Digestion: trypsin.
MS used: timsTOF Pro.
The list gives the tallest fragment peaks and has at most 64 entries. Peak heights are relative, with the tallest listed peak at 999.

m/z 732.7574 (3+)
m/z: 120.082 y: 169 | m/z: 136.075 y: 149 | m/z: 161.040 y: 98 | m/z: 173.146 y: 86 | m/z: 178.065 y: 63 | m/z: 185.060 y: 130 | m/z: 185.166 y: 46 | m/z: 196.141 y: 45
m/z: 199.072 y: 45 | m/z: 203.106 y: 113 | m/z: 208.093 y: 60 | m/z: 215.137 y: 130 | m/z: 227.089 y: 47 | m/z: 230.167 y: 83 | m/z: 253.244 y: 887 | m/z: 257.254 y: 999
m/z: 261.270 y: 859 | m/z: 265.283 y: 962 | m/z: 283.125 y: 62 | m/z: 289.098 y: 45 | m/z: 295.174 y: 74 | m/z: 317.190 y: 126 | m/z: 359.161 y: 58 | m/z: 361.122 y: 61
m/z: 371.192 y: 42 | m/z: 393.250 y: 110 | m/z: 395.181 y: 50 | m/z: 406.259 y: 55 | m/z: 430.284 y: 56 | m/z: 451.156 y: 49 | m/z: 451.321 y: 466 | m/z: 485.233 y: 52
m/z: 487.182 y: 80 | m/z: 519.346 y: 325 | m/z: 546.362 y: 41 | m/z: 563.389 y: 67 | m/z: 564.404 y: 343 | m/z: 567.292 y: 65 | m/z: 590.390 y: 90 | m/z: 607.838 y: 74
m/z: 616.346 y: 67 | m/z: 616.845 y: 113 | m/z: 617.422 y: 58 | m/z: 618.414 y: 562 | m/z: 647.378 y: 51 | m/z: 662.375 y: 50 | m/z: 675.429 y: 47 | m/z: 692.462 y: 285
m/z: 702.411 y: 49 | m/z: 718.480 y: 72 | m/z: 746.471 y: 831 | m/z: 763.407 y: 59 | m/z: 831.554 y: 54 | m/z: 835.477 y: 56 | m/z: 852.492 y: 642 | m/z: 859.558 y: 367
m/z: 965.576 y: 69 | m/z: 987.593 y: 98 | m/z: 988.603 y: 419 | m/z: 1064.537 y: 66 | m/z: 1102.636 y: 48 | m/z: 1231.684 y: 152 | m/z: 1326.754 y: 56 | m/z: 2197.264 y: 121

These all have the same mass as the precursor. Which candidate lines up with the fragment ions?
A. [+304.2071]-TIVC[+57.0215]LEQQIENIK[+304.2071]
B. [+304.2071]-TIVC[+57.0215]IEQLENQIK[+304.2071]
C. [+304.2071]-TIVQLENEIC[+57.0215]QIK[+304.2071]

Choice C ([+304.2071]-TIVQLENEIC[+57.0215]QIK[+304.2071]).

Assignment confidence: confident, 99%
Interpreted peaks: 289.098 int(C[+57.0215]Q); 371.192 int(QLE); 406.259 b1; 451.321 y1; 485.233 int(QLEN); 519.346 b2; 564.404 y2; 618.414 b3; 675.429 y3-NH3; 692.462 y3; 718.480 a4; 746.471 b4; 852.492 y4; 859.558 b5; 965.576 y5; 988.603 b6; 1102.636 b7; 1231.684 b8; 1326.754 b9-H2O